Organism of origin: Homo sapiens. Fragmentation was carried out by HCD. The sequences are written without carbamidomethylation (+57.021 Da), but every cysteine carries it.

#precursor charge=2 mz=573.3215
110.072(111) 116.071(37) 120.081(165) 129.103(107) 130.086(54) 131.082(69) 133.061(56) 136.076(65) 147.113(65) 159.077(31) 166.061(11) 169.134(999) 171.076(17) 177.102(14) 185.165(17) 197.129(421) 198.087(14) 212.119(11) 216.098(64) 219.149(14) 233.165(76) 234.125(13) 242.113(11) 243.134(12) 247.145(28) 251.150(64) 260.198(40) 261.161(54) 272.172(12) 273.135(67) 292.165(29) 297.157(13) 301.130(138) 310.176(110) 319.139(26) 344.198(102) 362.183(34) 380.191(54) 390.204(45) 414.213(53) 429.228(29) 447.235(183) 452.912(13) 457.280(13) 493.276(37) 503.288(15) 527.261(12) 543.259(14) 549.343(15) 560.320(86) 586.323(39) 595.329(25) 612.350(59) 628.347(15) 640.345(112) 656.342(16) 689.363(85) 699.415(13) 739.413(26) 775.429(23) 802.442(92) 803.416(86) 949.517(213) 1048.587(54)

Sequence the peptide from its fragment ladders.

Since the precursor at m/z 573.3215 has charge 2+, its neutral mass is 1144.628 Da.

y ions in order from the C-terminus, measured from water plus a proton (19.018):
y1 147.113: +128.095 = K
y2 310.176: +163.063 = Y
y3 447.235: +137.059 = H
y4 560.320: +113.085 = L/I
y5 689.363: +129.043 = E
y6 802.442: +113.079 = L/I
y7 949.517: +147.075 = F
y8 1048.587: +99.070 = V
From the final y ion to the full peptide (MH+): 97.05 = P

The b ions, taken from the N-terminus, build up from a proton (1.007):
b2 197.129: +196.122 = maybe P + V; order not shown
b3 344.198: +147.069 = F
b4 457.280: +113.082 = L/I
b5 586.323: +129.043 = E
b6 699.415: +113.092 = L/I
Gap from the last b ion to MH+ - H2O: 428.21 = a gap that this step does not resolve

PVFLEIHYK, calculated mass 1144.628 Da, is the peptide that was matched. Note that the steps do not separate L from I.

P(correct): 0.99
Peaks accounted for: 147.11 y1, 310.18 y2, 447.24 y3, 560.32 y4, 689.36 y5, 802.44 y6, 949.52 y7, 1048.59 y8, 197.13 b2, 344.20 b3, 457.28 b4, 586.32 b5, 699.42 b6, 129.10 y1-H2O, 130.09 y1-NH3, 292.17 y2-H2O, 429.23 y3-H2O, 169.13 a2, 219.15 VF-CO internal, 233.17 FL-CO internal, 243.13 LE internal, 247.15 VF internal, 251.15 IH internal, 261.16 FL internal, 273.14 HY-CO internal, 301.13 HY internal, 362.18 EIH-H2O internal, 380.19 EIH internal, 390.20 FLE internal, 414.21 IHY internal, 493.28 LEIH internal, 503.29 FLEI internal, 543.26 EIHY internal, 110.07 imm(H), 120.08 imm(F), 136.08 imm(Y)